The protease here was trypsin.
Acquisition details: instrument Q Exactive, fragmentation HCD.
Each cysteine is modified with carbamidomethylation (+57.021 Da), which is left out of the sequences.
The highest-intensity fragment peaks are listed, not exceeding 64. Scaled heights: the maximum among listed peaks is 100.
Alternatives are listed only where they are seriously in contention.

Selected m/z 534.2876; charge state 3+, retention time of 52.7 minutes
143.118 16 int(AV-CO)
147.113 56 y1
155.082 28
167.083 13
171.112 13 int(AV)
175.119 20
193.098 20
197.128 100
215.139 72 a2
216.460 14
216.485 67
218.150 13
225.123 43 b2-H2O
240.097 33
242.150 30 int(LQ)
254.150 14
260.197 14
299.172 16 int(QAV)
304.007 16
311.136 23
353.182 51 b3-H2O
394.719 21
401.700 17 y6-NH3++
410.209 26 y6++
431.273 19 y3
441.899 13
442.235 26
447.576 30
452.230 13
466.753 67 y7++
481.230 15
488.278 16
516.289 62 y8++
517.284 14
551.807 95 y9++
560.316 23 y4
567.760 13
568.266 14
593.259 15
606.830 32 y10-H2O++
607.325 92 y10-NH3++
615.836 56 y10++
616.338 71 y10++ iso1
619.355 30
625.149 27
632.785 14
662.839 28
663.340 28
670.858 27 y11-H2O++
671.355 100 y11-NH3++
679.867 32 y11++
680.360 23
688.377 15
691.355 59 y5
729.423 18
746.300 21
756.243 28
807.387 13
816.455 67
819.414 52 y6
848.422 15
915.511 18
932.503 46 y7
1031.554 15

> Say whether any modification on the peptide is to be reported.
No.

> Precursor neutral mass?
1599.841 Da, calculated as (m/z − 1.00728) × 3.

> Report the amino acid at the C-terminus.
Lysine (K).

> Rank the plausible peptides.
ELQQAVLQMEQRK [high, 99%]

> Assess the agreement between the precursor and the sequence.
Calculated m/z 534.2874 implies an error of +0.4 ppm.